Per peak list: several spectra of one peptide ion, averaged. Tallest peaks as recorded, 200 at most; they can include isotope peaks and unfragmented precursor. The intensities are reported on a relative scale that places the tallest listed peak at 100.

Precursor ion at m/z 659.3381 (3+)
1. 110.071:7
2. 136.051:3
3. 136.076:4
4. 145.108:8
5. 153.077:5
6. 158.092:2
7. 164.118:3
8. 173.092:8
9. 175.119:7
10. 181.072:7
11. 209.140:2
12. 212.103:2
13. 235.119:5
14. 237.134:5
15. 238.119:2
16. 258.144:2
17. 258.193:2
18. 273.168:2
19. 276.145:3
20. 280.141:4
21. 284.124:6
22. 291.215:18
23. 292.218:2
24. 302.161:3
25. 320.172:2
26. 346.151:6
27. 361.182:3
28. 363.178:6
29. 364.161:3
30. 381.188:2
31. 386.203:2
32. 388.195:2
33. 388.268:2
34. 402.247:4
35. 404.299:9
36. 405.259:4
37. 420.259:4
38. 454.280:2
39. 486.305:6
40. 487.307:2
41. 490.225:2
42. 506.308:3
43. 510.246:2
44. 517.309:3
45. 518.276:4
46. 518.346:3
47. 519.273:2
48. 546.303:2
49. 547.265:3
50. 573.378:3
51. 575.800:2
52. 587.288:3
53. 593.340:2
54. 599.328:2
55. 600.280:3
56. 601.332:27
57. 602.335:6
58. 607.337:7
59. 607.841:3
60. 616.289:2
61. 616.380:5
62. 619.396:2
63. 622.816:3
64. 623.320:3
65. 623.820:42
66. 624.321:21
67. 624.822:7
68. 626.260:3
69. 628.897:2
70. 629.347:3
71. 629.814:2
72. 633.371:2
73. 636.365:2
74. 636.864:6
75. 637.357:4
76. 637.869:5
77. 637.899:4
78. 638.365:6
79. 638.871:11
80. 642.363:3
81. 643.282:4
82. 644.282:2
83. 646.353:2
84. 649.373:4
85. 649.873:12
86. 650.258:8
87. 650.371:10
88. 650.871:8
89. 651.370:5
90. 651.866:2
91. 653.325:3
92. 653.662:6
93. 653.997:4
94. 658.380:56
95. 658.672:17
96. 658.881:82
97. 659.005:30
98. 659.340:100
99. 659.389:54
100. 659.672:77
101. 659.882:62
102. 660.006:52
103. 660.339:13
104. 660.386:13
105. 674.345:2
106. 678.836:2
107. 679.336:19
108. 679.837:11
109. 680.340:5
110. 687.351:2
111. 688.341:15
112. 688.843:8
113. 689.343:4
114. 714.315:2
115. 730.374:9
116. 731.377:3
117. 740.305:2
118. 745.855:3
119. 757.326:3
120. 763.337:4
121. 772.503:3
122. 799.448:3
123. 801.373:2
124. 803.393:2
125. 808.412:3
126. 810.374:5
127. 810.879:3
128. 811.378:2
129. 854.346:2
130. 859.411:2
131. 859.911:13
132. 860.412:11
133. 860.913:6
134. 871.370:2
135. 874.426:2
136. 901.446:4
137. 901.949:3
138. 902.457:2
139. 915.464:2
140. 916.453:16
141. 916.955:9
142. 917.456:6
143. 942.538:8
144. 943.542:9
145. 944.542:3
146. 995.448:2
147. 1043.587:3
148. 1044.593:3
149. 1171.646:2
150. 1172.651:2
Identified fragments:
ion	m/z
prec 3+	659.340
prec 3+ iso1	659.672
prec 3+ iso2	660.006
y9 2+	623.820
b4	601.332
y9 2+ iso1	624.321
y10-H2O 2+	679.336
y10 2+	688.341
prec 3+ iso3	660.339
y13 2+	859.911
y10-H2O 2+ iso1	679.837
y13 2+ iso1	860.412
b5	730.374
y10 2+ iso1	688.843
y5	650.258
tag ion	145.108
y9 2+ iso2	624.822
y1	175.119
b8 2+	607.337
b4 iso1	602.335
y13 2+ iso2	860.913
prec-NH3 3+	653.662
b3	486.305
y10-H2O 2+ iso2	680.340
y12 2+	810.374
b13 2+	901.446
y6	763.337
y10 2+ iso2	689.343
y7 2+	518.276
prec-NH3 3+ iso1	653.997
y3	361.182
y12 2+ iso1	810.879
b8 2+ iso1	607.841
b13 2+ iso1	901.949
b5 iso1	731.377
y11 2+	745.855
b11 2+	808.412
y1-NH3	158.092
y4	490.225
y12-H2O 2+	801.373
b13 2+ iso2	902.457
b1	258.193
b3 iso1	487.307
y12 2+ iso2	811.378
First choice: (itraq4)-IVEDEPNK(itraq4)IC(cam)EADR 99%
PTMs: an iTRAQ 4-plex tag on the N-terminus, an iTRAQ 4-plex tag on K8 and carbamidomethylation on C10; Chemical formula: C77[13C]6H138N22[15N]2O29S; Bond coverage: 11 of 13; Order taken from the database: P6-N7, A12-D13

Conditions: Source species: Plasmodium falciparum. Tandem mass spectra were obtained by HCD.